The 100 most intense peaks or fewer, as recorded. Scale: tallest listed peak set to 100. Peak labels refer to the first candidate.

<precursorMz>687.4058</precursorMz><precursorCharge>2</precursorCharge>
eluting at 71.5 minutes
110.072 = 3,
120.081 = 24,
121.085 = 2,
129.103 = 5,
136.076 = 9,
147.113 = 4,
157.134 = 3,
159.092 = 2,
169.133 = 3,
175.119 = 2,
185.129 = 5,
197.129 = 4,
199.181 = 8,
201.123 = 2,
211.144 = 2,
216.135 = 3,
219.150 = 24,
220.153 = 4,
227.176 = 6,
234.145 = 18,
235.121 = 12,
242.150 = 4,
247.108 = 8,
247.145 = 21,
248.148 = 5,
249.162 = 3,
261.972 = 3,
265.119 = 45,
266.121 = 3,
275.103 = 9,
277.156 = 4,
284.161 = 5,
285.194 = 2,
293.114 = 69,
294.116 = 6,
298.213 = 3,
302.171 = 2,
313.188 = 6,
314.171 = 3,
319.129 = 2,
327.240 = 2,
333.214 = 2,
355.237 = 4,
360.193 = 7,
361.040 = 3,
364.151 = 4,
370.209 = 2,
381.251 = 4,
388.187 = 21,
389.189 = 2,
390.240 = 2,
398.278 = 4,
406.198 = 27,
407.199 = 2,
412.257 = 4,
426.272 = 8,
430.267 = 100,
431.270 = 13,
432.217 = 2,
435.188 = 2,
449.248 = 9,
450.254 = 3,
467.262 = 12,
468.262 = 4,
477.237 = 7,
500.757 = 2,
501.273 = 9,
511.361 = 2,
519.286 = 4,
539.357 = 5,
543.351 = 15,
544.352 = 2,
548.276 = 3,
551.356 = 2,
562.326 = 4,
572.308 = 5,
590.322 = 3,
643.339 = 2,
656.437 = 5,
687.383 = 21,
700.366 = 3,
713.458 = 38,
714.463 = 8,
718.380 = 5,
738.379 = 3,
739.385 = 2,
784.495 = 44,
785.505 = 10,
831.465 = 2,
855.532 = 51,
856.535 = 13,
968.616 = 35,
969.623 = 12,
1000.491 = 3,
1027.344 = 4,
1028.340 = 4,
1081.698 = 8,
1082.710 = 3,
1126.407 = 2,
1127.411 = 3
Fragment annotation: 129.103 y1-H2O | 136.076 immonium Y | 147.113 y1 | 157.134 int. LA-CO | 169.133 int. PV-CO | 185.129 int. LA | 197.129 int. PV | 199.181 int. IL-CO | 211.144 int. LP | 216.135 y2-H2O | 227.176 int. IL | 234.145 y2 | 242.150 int. AGL | 249.162 int. YI-CO | 265.119 a2 | 266.121 a2+i | 275.103 b2-H2O | 277.156 int. YI | 284.161 int. PVS | 293.114 b2 | 294.116 b2+i | 298.213 int. ILA | 313.188 int. LAAG | 333.214 y3 | 355.237 int. AGLL | 381.251 int. GLLP | 388.187 b3-H2O | 389.189 b3-H2O+i | 390.240 int. YIL | 406.198 b3 | 407.199 b3+i | 412.257 y4-H2O | 430.267 y4 | 431.270 y4+i | 501.273 b4-H2O | 519.286 b4 | 543.351 y5 | 544.352 y5+i | 562.326 a5 | 572.308 b5-H2O | 590.322 b5 | 656.437 y6 | 700.366 b7-H2O | 713.458 y7 | 714.463 y7+i | 718.380 b7 | 784.495 y8 | 785.505 y8+i | 831.465 b8 | 855.532 y9 | 856.535 y9+i | 968.616 y10 | 969.623 y10+i | 1081.698 y11 | 1082.710 y11+i
Call: EYILAAGLLPVSK
Confidence: 99%
PTMs: none; Chemical formula: C65H108N14O18; Calculated monoisotopic mass: 1372.7966 Da; Matched intensity: 73%; Backbone bonds with an ion: 11 of 12; Organism: Danio rerio; Measured neutral mass: 1372.797 Da

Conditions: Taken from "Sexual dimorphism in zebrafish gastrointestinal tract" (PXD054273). Sample: Danio rerio. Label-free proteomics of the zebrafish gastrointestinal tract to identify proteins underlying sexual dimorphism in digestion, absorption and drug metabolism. Experimental condition: material: gastrointestinal tract. The protease here was trypsin. MS/MS on Q Exactive HF, fragmentation by HCD.